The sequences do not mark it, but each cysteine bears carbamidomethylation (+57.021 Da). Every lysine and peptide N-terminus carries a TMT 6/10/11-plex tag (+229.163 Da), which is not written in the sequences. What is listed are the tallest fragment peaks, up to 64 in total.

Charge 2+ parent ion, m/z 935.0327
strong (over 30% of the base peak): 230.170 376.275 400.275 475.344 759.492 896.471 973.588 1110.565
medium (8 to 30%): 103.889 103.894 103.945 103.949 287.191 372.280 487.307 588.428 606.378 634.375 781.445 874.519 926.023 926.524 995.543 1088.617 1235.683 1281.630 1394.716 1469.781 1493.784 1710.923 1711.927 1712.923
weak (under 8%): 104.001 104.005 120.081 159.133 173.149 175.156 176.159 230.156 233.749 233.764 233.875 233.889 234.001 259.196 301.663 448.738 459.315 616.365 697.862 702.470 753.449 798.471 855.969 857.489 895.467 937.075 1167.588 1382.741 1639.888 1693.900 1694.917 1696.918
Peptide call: GISFFDVDGNLVK
Chance of being right: 99%
Modified residues: only the fixed ones
Molecular formula: C81[13C]8H139N17[15N]2O24
Calculated monoisotopic mass: 1868.0449 Da
Precursor mass error: +3.2 ppm
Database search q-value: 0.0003
From protein: FAD-binding protein (DQK91_10490, A0A6P1ZFW2)
Position in protein: 166-178
Protein's organism: Oceanidesulfovibrio marinus
Observed mass: 1868.051 Da
Order not shown by the fragments: none
Interpreted peaks: 376.275 (y1); 759.492 (y5); 230.170 (tag ion); 896.471 (b6); 1110.565 (b8); 400.275 (b2); 973.588 (y7); 475.344 (y2); 487.307 (b3); 926.524 (p-NH3(2+)); 372.280 (a2); 287.191 (b1); 634.375 (b4); 874.519 (y6); 926.023 (p-H2O(2+)); 1493.784 (b12); 781.445 (b5); 995.543 (b7); 1281.630 (b10); 588.428 (y3); 1088.617 (y8); 1469.781 (y11); 1235.683 (y9); 1394.716 (b11); 606.378 (a4); 1382.741 (y10); 702.470 (y4); 1167.588 (b9); 616.365 (b4-H2O); 753.449 (a5); 459.315 (a3); 120.081 (imm. F); 259.196 (a1); 857.489 (y6-NH3)

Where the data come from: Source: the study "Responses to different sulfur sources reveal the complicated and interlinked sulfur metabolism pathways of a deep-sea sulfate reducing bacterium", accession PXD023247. The specimen is from Oceanidesulfovibrio marinus. Sample conditions: run type: fraction series; strain: CS1; material: cells. Proteins were cut into peptides with trypsin. Acquisition details: instrument Q Exactive Plus, fragmentation HCD.